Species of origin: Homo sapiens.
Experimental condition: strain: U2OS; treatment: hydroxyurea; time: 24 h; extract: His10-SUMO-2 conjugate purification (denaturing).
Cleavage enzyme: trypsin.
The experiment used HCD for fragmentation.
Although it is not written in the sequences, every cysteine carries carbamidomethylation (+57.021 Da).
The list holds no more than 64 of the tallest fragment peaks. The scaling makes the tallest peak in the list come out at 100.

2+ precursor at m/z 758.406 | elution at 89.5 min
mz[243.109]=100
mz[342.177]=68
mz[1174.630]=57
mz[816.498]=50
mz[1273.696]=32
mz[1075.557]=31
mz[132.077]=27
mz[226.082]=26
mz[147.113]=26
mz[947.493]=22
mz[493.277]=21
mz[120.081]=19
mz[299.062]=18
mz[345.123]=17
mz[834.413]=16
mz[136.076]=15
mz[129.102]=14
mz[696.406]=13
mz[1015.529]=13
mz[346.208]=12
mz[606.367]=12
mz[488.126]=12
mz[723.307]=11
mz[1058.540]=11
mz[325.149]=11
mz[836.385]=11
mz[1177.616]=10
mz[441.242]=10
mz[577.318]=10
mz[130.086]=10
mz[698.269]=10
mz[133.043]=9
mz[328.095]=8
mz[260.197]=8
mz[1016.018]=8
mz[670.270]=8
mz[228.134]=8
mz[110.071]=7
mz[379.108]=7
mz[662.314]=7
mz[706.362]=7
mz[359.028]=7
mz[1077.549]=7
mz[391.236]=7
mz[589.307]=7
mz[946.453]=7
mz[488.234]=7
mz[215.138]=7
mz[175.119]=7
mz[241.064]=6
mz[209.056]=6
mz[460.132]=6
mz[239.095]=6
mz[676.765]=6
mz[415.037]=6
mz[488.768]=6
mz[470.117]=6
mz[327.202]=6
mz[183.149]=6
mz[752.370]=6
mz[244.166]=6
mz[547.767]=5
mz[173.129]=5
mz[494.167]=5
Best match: NQVVQLQEWMIK - very strong
Mods: none | Calculated mass: 1514.7915 Da | Share of listed intensity explained: 51% | Bond coverage: 10 of 11 | Protein match: Mis18-binding protein 1 (MIS18BP1, Q6P0N0) | Organism: Homo sapiens | Order taken from the database: N1-Q2
Fragment matches: b(2) at 243.11 | b(3) at 342.18 | y(9) at 1174.63 | y(10) at 1273.70 | y(8) at 1075.56 | b(2)-NH3 at 226.08 | y(1) at 147.11 | y(7) at 947.49 | y(6) at 834.41 | y(1)-H2O at 129.10 | y(8)-NH3 at 1058.54 | b(3)-NH3 at 325.15 | b(4) at 441.24 | y(4) at 577.32 | y(1)-NH3 at 130.09 | y(2) at 260.20 | int. QV at 228.13 | y(5) at 706.36 | y(3) at 391.24 | int. QVV at 327.20